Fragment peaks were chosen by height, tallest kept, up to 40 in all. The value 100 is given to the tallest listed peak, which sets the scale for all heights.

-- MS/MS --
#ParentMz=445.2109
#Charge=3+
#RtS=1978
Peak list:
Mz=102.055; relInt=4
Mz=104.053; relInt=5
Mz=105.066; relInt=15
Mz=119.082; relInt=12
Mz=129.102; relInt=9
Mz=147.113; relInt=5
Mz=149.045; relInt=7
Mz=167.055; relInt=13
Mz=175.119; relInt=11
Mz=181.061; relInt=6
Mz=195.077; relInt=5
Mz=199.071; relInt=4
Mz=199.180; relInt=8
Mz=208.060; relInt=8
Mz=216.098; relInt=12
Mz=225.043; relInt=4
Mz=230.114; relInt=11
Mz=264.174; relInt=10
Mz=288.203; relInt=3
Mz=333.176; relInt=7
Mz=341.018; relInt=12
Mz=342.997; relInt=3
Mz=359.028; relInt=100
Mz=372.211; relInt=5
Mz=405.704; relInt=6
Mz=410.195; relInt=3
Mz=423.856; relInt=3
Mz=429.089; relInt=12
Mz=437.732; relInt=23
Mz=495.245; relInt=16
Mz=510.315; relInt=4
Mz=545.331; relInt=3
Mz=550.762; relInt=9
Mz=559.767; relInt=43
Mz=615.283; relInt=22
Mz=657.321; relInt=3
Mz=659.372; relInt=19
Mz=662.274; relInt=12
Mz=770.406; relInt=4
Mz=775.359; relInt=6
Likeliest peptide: SQEDMSEPVRR (0.99)
Modifications: none
Precursor error: +1.2 ppm
Source protein: CLIP-associating protein 2 (Clasp2, Q8BRT1)
Organism: Mus musculus
Precursor neutral mass: 1332.611 Da
Peak identities: 559.767 is y9^2+ | 437.732 is y7^2+ | 615.283 is y10-17^2+ | 495.245 is y8^2+ | 216.098 is b2 | 175.119 is y1 | 264.174 is y4^2+ | 550.762 is y9-18^2+ | 372.211 is y6^2+ | 104.053 is M immonium | 199.071 is b2-17 | 510.315 is y4-17 | 102.055 is E immonium

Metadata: The sample originates from Mus musculus. Conditions of this sample: strain: TSGFP trophoblast stem cell line; material: trophoblast stem cells; genotype: Tbl1x-3xFlag overexpression; treatment: PD0325901; dose: 3 µM; extract: anti-FLAG co-immunoprecipitation of nuclear extract, on-bead digest; method: Q Exactive HF. Proteins were cut into peptides with trypsin. The experiment used HCD for fragmentation.